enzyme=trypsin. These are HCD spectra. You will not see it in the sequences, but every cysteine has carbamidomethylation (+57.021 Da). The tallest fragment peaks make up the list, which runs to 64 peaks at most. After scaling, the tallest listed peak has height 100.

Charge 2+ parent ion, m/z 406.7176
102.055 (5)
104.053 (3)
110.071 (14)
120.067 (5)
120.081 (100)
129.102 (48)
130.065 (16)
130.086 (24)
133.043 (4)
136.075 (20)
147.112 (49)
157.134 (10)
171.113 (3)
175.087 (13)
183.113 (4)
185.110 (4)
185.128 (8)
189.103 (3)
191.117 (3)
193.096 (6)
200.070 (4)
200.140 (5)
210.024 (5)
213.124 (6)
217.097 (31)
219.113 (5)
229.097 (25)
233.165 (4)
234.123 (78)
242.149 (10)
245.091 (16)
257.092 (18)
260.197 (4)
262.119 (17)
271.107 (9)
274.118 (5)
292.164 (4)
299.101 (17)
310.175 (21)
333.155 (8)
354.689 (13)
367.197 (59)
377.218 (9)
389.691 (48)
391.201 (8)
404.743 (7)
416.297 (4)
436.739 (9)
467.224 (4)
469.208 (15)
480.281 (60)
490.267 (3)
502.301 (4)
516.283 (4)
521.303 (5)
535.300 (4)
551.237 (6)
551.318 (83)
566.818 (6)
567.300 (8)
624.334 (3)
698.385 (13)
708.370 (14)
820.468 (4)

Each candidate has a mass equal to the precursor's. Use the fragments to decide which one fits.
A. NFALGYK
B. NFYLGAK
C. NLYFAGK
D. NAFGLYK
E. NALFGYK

Candidate A.

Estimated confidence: secure, 99%
Matched peaks: 120.081 (immonium F), 551.318 (y(5)), 234.123 (a(2)), 480.281 (y(4)), 367.197 (y(3)), 147.112 (y(1)), 129.102 (y(1)-H2O), 130.086 (y(1)-NH3), 310.175 (y(2)), 136.075 (immonium Y), 262.119 (b(2)), 245.091 (b(2)-NH3), 698.385 (y(6)), 157.134 (int. AL-CO), 242.149 (int. ALG), 333.155 (b(3)), 185.128 (int. AL), 219.113 (int. FA), 292.164 (y(2)-H2O), 171.113 (int. LG), 191.117 (int. FA-CO)